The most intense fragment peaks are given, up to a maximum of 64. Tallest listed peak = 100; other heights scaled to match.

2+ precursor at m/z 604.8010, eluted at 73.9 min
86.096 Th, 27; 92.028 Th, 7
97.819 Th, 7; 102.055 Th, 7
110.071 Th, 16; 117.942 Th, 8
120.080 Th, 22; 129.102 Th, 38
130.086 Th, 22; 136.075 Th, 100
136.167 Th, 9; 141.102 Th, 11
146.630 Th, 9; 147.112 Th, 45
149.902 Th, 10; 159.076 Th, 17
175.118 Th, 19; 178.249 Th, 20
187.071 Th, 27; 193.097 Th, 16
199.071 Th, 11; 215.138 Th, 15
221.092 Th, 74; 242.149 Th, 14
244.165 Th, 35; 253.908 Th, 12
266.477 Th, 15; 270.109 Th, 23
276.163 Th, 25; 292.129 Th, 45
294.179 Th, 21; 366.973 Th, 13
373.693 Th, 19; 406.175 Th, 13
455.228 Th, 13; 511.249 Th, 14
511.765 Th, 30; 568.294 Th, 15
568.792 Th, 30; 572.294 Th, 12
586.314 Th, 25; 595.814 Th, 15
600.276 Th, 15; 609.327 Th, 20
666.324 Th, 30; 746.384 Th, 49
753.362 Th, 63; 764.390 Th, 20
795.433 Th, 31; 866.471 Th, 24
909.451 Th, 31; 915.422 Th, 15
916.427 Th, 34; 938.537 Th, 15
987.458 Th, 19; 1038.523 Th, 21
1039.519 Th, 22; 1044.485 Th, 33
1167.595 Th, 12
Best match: GELYHDSIFK, high, 99%
Modified residues: none; Chemical formula: C56H81N13O17; Monoisotopic mass: 1207.5873 Da; Intensity explained: 41%; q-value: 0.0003; Neutral mass: 1207.587 Da; Residues whose order the peaks leave open: G1-E2, D6-I8
Ion assignments: imm L/I = 86.096 | imm E = 102.055 | imm H = 110.071 | imm F = 120.080 | y(1)-H2O = 129.102 | y(1)-NH3 = 130.086 | imm Y = 136.075 | y(1) = 147.112 | a(2) = 159.076 | b(2) = 187.071 | y(2) = 294.179 | y(6)++ = 373.693 | y(7)++ = 455.228 | y(8)++ = 511.765 | b(5) = 600.276 | y(5) = 609.327 | y(6) = 746.384 | y(7) = 909.451 | b(8) = 915.422 | b(9)-H2O = 1044.485

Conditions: Recorded for this sample: organism: Saccharomyces cerevisiae. The proteins were cleaved with trypsin. Spectra were acquired by HCD fragmentation.